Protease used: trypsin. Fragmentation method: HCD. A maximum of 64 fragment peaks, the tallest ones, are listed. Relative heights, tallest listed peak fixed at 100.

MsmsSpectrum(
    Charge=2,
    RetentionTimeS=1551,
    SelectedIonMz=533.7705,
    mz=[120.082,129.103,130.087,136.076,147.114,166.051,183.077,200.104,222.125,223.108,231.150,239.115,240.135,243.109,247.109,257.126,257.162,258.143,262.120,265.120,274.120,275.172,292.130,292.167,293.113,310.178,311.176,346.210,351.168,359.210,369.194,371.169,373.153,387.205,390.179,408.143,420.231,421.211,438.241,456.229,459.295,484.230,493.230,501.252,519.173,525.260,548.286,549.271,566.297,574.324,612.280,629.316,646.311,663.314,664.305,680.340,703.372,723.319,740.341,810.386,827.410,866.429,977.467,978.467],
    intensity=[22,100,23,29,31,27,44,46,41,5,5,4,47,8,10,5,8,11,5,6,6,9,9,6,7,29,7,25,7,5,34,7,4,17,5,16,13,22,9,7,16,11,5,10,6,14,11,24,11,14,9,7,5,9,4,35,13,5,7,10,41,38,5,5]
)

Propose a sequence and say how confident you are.
(pyro)-QKFNQQYK
Probability: 99%

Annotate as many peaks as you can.
129.103 → y1-H2O+
240.135 → b2+
827.410 → y6+
222.125 → b2-H2O+
680.340 → y5+
369.194 → b3-H2O+
147.114 → y1+
310.178 → y2+
136.076 → imm Y
549.271 → y4-NH3+
130.087 → y1-NH3+
421.211 → y3-NH3+
120.082 → imm F
387.205 → b3+
525.260 → prec-NH3++
548.286 → y4-H2O+
566.297 → y4+
501.252 → b4+
810.386 → y6-NH3+
663.314 → y5-NH3+
612.280 → b5-NH3+
292.130 → int(QY)
438.241 → y3+
243.109 → int(NQ)
371.169 → int(NQQ)
740.341 → b6-NH3+
292.167 → y2-H2O+
257.126 → int(QQ)
390.179 → int(FNQ)
359.210 → a3+
223.108 → b2-NH3+
262.120 → int(FN)

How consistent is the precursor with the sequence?
The calculated m/z is 533.7694, so the error is +2.0 ppm.

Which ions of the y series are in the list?
y1, y2, y3, y4, y5 and y6.

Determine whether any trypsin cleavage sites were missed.
Cleavage was missed after K2, for a total of 1.

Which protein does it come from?
Transforming growth factor beta activator LRRC32 (LRRC32, Q14392), residues 654 to 661.